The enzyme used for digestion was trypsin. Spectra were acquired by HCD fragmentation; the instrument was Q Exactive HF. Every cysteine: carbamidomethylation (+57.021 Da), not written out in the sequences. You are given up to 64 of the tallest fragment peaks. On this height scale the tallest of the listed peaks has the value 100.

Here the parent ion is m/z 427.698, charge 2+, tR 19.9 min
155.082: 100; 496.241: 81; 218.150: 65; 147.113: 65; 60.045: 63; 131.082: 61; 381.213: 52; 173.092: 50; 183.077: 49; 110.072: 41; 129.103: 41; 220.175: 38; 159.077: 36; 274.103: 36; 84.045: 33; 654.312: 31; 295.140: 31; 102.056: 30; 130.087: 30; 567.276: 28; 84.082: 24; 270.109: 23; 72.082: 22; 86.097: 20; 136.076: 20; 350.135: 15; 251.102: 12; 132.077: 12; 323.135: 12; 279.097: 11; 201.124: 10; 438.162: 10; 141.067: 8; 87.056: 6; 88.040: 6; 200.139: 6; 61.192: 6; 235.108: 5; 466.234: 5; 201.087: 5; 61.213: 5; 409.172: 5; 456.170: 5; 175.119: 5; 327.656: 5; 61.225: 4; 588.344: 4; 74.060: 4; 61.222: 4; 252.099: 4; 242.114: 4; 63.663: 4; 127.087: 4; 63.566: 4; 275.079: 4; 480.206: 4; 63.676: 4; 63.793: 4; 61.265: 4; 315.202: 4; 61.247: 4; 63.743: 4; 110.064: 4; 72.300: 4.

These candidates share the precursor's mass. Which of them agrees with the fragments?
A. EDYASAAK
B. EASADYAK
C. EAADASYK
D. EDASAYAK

It is B, EASADYAK.

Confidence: 0.99
Fragment assignments:
imm. S 60.045
imm. E-18 84.045
imm. K-17 84.082
imm. D 88.040
a1 102.056
y1-18 129.103
y1-17 130.087
int(AS-28) 131.082
imm. Y 136.076
int(AS-18) 141.067
y1 147.113
int(AS) 159.077
a2 173.092
b2-18 183.077
y2-18 200.139
b2 201.087
y2-17 201.124
y2 218.150
int(YA) 235.108
int(DY-28) 251.102
b3-18 270.109
int(SAD) 274.103
int(DY) 279.097
y6^2 327.656
int(ADY) 350.135
y3 381.213
b5-18 456.170
y4 496.241
y5 567.276
y6 654.312